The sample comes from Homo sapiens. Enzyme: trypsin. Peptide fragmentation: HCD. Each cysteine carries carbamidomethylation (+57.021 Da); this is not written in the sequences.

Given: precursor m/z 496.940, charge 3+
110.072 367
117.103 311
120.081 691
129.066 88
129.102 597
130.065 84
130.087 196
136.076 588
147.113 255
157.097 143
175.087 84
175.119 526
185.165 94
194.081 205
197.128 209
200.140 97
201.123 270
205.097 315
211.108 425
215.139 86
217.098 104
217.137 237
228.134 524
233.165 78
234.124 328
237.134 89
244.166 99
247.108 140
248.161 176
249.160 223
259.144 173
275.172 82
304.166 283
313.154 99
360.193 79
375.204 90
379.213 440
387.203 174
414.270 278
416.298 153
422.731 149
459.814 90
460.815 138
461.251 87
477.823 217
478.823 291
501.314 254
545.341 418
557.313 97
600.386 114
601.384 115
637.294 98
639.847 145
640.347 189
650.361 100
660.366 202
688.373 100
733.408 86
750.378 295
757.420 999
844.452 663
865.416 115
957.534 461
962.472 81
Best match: VQFGVLSPDELKR selected as M+1 - fairly confident, 90%
PTMs: none | Calculated mass: 1486.8144 Da | Protein's organism: Homo sapiens | Measured neutral mass: 1487.798 Da (M+1 peak) | Order taken from the database: V1-Q2, G4-V5, L11-K12
Explained peaks: y1 = 175.12 | y3 = 416.30 | y4 = 545.34 | y5 = 660.37 | y6 = 757.42 | y6++ = 379.21 | y7 = 844.45 | y7++ = 422.73 | y8 = 957.53 | y10++ = 557.31 | b2 = 228.13 | b3 = 375.20 | b2-NH3 = 211.11 | a2 = 200.14 | int FGV = 304.17 | Imm-F = 120.08